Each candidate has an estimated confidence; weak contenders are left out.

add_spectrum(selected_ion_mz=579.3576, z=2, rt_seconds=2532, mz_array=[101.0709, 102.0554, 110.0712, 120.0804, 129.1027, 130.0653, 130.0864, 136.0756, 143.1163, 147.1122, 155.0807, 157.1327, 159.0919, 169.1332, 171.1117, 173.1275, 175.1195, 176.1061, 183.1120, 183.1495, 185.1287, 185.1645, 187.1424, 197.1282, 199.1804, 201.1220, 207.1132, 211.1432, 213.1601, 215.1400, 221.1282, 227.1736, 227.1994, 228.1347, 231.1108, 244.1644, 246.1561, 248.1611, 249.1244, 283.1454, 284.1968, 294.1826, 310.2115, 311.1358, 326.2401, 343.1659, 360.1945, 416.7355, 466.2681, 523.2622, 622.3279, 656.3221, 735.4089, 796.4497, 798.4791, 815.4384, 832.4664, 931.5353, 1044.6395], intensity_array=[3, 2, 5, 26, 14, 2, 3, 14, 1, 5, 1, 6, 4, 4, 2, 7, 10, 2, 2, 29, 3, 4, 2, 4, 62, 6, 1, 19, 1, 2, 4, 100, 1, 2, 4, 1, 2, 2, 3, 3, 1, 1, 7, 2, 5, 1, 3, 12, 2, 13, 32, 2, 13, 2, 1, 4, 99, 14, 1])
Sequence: ILVPIVYNAR
Certainty: confident
PTMs: none | Chemical formula: C55H92N14O13 | Calculated mass: 1156.6968 Da | Matched intensity: 78% | Bonds covered: 9 of 9 | Observed mass: 1156.701 Da
Annotation:
ion	m/z
imm Y	136.0756
int(VP-CO)	169.1332
y1	175.1195
int(PI-CO)	183.1495
int(LV-CO)	185.1645
int(VP)	197.1282
a2	199.1804
int(PI)	211.1432
int(LV)	213.1601
b2	227.1736
y2	246.1561
int(LVP)	310.2115
b3	326.2401
y3-NH3	343.1659
y3	360.1945
y7 2+	416.7355
y8 2+	466.2681
y4	523.2622
y5	622.3279
y6	735.4089
y7-NH3	815.4384
y7	832.4664
y8	931.5353
y9	1044.6395

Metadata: The sample derives from Arabidopsis thaliana. Experimental condition: strain: Col-0; material: seedling nuclei; time: 15-day-old seedlings; medium: MS medium with 1% sucrose; extract: nuclear protein extract. The digest was prepared with trypsin. Recorded on Q Exactive Plus.